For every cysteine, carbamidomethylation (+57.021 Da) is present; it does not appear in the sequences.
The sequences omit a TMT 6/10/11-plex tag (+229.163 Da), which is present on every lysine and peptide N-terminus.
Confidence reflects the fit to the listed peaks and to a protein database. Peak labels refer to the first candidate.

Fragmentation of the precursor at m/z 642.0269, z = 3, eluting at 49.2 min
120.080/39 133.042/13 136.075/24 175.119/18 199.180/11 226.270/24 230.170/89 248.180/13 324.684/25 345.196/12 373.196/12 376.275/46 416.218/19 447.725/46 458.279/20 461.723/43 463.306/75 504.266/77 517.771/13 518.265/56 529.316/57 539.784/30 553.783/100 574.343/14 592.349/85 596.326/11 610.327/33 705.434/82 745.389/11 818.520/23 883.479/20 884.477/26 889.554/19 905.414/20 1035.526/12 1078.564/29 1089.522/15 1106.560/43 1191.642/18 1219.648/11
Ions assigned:
* 553.78 = b7^2+
* 230.17 = tag ion
* 592.35 = y3
* 705.43 = y4
* 463.31 = y2
* 518.27 = b6^2+
* 376.28 = y1
* 1106.56 = b7
* 461.72 = b5^2+
* 120.08 = imm(F)
* 610.33 = b8^2+
* 1078.56 = a7
* 324.68 = b3^2+
* 818.52 = y5
* 905.41 = b5-17
* 889.55 = y6
* 1191.64 = a8
* 574.34 = y3-18
* 133.04 = imm(C(cam))
* 373.20 = b4-17^2+
* 1035.53 = b6
* 745.39 = b4-17
* 1219.65 = b8
Proposed peptides:
1. FRDNCLAILESK (firm)
Chemical formula: C79[13C]8H144N20[15N]2O24S; Explained intensity: 67%; Backbone bonds with an ion: 8 of 11; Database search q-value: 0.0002; From protein: Small kinetochore-associated protein (KNSTRN, Q9Y448); Taxon: Homo sapiens; Measured neutral mass: 1923.059 Da; Residues whose order the peaks leave open: F1-D3, N4-C5

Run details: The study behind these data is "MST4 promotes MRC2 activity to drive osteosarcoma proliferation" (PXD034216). In terms of species, the sample is from Homo sapiens. Sample details: strain: SaOS-2; material: osteosarcoma cells; tmt mix: MST4 overexpression and empty vector control, three replicates each. For digestion, trypsin was used. Acquisition details: instrument Orbitrap Fusion, fragmentation HCD.